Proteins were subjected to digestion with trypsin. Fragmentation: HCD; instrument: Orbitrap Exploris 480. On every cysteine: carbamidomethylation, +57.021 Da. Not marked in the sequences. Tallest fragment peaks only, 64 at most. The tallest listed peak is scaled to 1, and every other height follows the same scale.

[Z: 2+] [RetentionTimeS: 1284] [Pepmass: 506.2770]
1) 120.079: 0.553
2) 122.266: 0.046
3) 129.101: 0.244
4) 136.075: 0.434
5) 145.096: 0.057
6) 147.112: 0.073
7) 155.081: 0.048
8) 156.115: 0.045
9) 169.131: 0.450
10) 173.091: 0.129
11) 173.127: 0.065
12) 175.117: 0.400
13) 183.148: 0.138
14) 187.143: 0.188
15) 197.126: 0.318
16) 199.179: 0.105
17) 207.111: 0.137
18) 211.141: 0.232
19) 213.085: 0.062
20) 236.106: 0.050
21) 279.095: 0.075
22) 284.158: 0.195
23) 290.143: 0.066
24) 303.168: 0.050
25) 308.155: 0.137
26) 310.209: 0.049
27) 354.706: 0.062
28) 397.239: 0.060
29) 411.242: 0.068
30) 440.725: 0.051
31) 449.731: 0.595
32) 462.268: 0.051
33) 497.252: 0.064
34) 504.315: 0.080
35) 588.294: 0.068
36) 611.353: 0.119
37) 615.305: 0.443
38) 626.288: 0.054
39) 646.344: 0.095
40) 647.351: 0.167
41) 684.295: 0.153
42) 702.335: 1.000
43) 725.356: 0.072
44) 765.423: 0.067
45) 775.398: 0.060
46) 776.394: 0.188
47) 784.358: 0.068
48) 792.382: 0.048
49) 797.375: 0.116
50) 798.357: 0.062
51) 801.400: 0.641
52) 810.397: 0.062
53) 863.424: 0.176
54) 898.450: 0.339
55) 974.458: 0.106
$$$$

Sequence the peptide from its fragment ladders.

The neutral mass is 1010.539 Da for the 2+ precursor at m/z 506.2770.

y series, reading in from the C-terminus, initial value water plus a proton (19.018):
y1 175.117: +156.099 = R
y2 290.143: +115.026 = D
y? 615.305: +325.162 = a stretch that the mass alone does not identify
y? 702.335: +87.030 = S
y? 801.400: +99.065 = V
y? 898.450: +97.050 = P
From the final y ion to the whole peptide (MH+): 113.10 = L/I

Stepping through the b ions from the N-terminus, beginning from a proton (1.007):
b2 211.141: +210.134 = possibly L/I + P (order not shown)
b3 310.209: +99.068 = V
b4 397.239: +87.030 = S

That gives LPVS(325.162 Da)DR; these steps do not settle the rest. Read L as L or I.

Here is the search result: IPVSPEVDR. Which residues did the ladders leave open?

325.162: PEV, 325.164 by calculation
The whole peptide comes to 1010.540 Da, against 1010.539 measured.

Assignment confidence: 0.99
Fragment matches: {"y1": 175.117, "y2": 290.143, "y5": 615.305, "y5++": 308.155, "y6": 702.335, "y7": 801.400, "y8": 898.450, "y8++": 449.731, "b2": 211.141, "b3": 310.209, "b4": 397.239, "y8-H2O++": 440.725, "a2": 183.148, "internal PV-CO": 169.131, "internal PV": 197.126, "internal PVS": 284.158}